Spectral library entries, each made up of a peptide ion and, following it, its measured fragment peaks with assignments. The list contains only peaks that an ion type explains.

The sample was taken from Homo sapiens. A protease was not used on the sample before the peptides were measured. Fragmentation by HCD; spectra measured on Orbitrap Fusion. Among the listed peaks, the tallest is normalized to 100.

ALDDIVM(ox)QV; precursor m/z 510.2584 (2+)
(84.044,17%) (imm(Q-NH3)),(86.096,100%) (imm(L/I)),(101.071,9%) (imm(Q)),(118.086,25%) (y1+)
(157.134,65%) (a2+),(185.129,30%) (b2+),(228.135,16%) (y2-H2O+),(229.119,16%) (y2-NH3+)
(246.145,16%) (y2+),(247.112,7%) (VM(ox) internal),(276.102,11%) (M(ox)Q internal),(300.156,7%) (b3+)
(344.146,17%) (LDD internal),(375.171,6%) (y3-H2O+),(376.155,11%) (y3-NH3+),(393.182,30%) (y3+)
(415.184,19%) (b4+),(475.225,8%) (y4-NH3+),(492.251,20%) (y4+),(500.274,12%) (a5+)
(501.255,5%) (parent-H2O++),(501.747,17%) (parent-NH3++),(528.269,20%) (b5+),(627.338,22%) (b6+)
(774.374,15%) (b7+),(835.392,12%) (y7+),(902.434,14%) (b8+)
Match confidence: 99%

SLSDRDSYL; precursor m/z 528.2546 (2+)
(86.096,72%) (imm(L/I)),(132.102,29%) (y1+),(136.076,27%) (imm(Y)),(173.129,77%) (a2+)
(201.124,22%) (b2+),(295.166,5%) (y2+),(453.702,5%) (b8-H2O++),(462.708,5%) (b8++)
(519.250,12%) (parent-H2O++),(653.326,5%) (y5+),(674.312,4%) (b6+),(733.348,7%) (a7+)
(743.333,3%) (b7-H2O+),(761.343,17%) (b7+),(768.355,7%) (y6+),(837.372,4%) (y7-H2O+)
(855.384,100%) (y7+),(896.411,11%) (a8+),(906.396,3%) (b8-H2O+),(924.407,34%) (b8+)
Match confidence: 99%

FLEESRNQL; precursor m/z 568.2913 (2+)
(84.045,4%) (imm(E-H2O)),(86.097,38%) (imm(L/I)),(102.056,3%) (imm(E)),(112.088,2%) (imm(R-NH3))
(120.081,92%) (imm(F)),(132.103,5%) (y1+),(233.167,63%) (a2+),(241.084,2%) (EE-H2O internal)
(242.152,2%) (y2-H2O+),(243.111,2%) (NQ internal),(243.136,5%) (y2-NH3+),(259.095,2%) (EE internal)
(261.162,25%) (b2+),(374.206,2%) (y3+),(390.206,6%) (b3+),(438.219,3%) (y7++)
(494.235,2%) (b8-NH3++),(494.761,2%) (y8++),(502.748,15%) (b8++),(519.250,3%) (b4+)
(530.310,4%) (y4+),(559.290,7%) (parent-H2O++),(559.784,15%) (parent-NH3++),(600.316,2%) (y5-NH3+)
(617.342,24%) (y5+),(728.376,3%) (y6-H2O+),(729.362,4%) (y6-NH3+),(746.386,32%) (y6+)
(857.419,10%) (y7-H2O+),(875.429,100%) (y7+),(988.514,12%) (y8+),(1004.488,3%) (b8+)
Match confidence: 99%

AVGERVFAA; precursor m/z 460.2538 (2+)
(90.055,6%) (y1+),(112.087,3%) (imm(R-NH3)),(120.081,8%) (imm(F)),(143.118,63%) (a2+)
(159.077,3%) (GE-CO internal),(161.092,12%) (y2+),(171.113,26%) (b2+),(187.072,7%) (GE internal)
(191.118,2%) (FA-CO internal),(219.113,3%) (FA internal),(219.150,1%) (VF-CO internal),(228.135,2%) (b3+)
(247.145,1%) (VF internal),(308.161,2%) (y3+),(343.173,7%) (GER internal),(366.195,1%) (y7-H2O++)
(375.201,1%) (y7++),(380.212,1%) (b7++),(415.731,9%) (b8++),(424.736,2%) (y8++)
(442.242,2%) (VGER internal),(451.249,2%) (parent-H2O++),(513.279,5%) (b5+),(563.331,5%) (y5+)
(584.353,2%) (a6+),(612.347,5%) (b6+),(692.373,3%) (y6+),(731.385,4%) (y7-H2O+)
(749.394,100%) (y7+),(759.415,15%) (b7+),(802.455,2%) (a8+),(830.452,7%) (b8+)
(848.463,3%) (y8+)
Match confidence: 99%

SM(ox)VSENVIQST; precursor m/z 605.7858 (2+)
(86.096,52%) (imm(L/I)),(101.071,21%) (imm(Q)),(102.055,10%) (y1-H2O+),(120.065,37%) (y1+)
(171.076,26%) (b2-CH4SO+),(189.087,48%) (y2-H2O+),(198.087,14%) (QS-H2O internal),(199.071,8%) (SE-H2O internal)
(207.098,81%) (y2+),(216.098,12%) (QS internal),(217.082,8%) (SE internal),(235.075,74%) (b2+)
(242.150,30%) (IQ internal),(317.146,39%) (y3-H2O+),(331.125,16%) (SEN internal),(334.143,33%) (b3+)
(335.156,55%) (y3+),(403.165,7%) (b4-H2O+),(421.175,12%) (b4+),(430.193,21%) (VSEN internal)
(448.240,37%) (y4+),(532.208,10%) (b5-H2O+),(550.219,14%) (b5+),(596.780,30%) (parent-H2O++)
(646.250,10%) (b6-H2O+),(664.261,30%) (b6+),(699.330,12%) (b7-CH4SO+),(745.319,16%) (b7-H2O+)
(746.310,18%) (b7-NH3+),(763.329,100%) (b7+),(858.404,10%) (b8-H2O+),(859.395,15%) (b8-NH3+)
(876.413,41%) (b8+),(987.451,9%) (b9-NH3+),(1004.471,40%) (b9+),(1005.473,47%) (b9+ iso1)
Match confidence: 99%

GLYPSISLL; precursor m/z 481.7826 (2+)
(86.096,100%) (imm(L/I)),(132.102,48%) (y1+),(136.076,59%) (imm(Y)),(143.118,28%) (a2+)
(157.097,5%) (PS-CO internal),(167.081,8%) (PS-H2O internal),(171.113,9%) (b2+),(173.128,20%) (SI-CO internal)
(183.112,2%) (SI-H2O internal),(185.092,11%) (PS internal),(201.123,16%) (SI internal),(245.186,7%) (y2+)
(261.124,2%) (YP internal),(270.145,2%) (SIS-H2O internal),(280.166,6%) (PSI-H2O internal),(288.156,2%) (SIS internal)
(298.177,3%) (PSI internal),(314.208,2%) (y3-H2O+),(332.218,5%) (y3+),(334.176,9%) (b3+)
(385.208,4%) (PSIS internal),(431.229,2%) (b4+),(498.292,3%) (PSISL internal),(532.334,2%) (y5+)
(613.335,4%) (b6-H2O+),(629.387,18%) (y6+),(631.345,4%) (b6+),(700.366,7%) (b7-H2O+)
(718.377,7%) (b7+),(792.449,5%) (y7+),(813.449,5%) (b8-H2O+),(831.460,9%) (b8+)
Match confidence: 99%